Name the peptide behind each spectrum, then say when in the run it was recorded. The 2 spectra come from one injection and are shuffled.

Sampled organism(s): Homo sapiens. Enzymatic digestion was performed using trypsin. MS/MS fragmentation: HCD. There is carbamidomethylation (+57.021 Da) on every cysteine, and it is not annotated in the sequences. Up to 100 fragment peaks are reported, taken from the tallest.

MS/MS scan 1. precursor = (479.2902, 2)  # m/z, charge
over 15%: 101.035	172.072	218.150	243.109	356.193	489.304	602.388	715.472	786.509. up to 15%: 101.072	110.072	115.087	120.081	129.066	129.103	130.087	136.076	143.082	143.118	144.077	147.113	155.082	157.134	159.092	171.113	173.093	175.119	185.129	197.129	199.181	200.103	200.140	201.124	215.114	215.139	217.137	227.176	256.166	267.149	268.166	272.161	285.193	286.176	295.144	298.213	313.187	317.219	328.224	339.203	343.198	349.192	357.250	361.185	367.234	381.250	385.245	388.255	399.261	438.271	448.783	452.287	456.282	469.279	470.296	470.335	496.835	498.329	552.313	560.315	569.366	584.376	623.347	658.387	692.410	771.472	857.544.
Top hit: [+43.0058]-GAALITAVAK
Certainty: 99%
Explained peaks: 172.07 b(2), 243.11 b(3), 602.39 y(6), 715.47 y(7), 489.30 y(5), 218.15 y(2), 101.04 b(1), 786.51 y(8), 356.19 b(4), 215.11 a(3), 388.26 y(4), 317.22 y(3), 157.13 internal-AL-CO, 147.11 y(1), 129.10 y(1)-H2O, 144.08 a(2), 185.13 internal-AL, 272.16 internal-TAV, 268.17 internal-ITA-H2O, 385.25 y(8)-NH3++, 399.26 internal-ALIT, 343.20 internal-TAVA, 286.18 internal-ITA, 199.18 internal-LI-CO, 130.09 y(1)-NH3, 155.08 internal-TA-H2O, 227.18 internal-LI, 197.13 internal-IT-H2O, 173.09 internal-TA, 215.14 internal-IT, 200.14 y(2)-H2O, 143.12 internal-AV-CO, 328.22 internal-LIT, 857.54 y(9), 171.11 internal-AV, 256.17 internal-AAL, 584.38 y(6)-H2O, 201.12 y(2)-NH3, 115.09 internal-AA-CO, 298.21 internal-ALI, 552.31 b(6)-H2O, 143.08 internal-AA, 469.28 b(5), 623.35 b(7)-H2O
tR = 66.3 min

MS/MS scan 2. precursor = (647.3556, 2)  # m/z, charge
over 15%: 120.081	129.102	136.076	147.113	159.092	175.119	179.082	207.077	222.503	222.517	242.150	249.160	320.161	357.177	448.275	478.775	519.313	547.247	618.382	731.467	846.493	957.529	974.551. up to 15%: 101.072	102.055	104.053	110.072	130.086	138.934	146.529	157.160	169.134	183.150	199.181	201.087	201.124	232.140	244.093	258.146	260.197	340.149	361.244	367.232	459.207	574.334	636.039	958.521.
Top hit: [+43.0058]-YIQDIVASTLK
Certainty: 99%
Explained peaks: 179.08 a(1), 136.08 immonium Y, 207.08 b(1), 846.49 y(8), 974.55 y(9), 129.10 y(1)-H2O, 519.31 y(5), 618.38 y(6), 147.11 y(1), 957.53 y(9)-NH3, 731.47 y(7), 448.28 y(4), 242.15 internal-IQ, 357.18 internal-IQD, 320.16 b(2), 478.78 y(9)-H2O++, 130.09 y(1)-NH3, 244.09 internal-QD, 260.20 y(2), 361.24 y(3), 258.15 internal-VAS, 101.07 immonium Q
tR = 103.6 min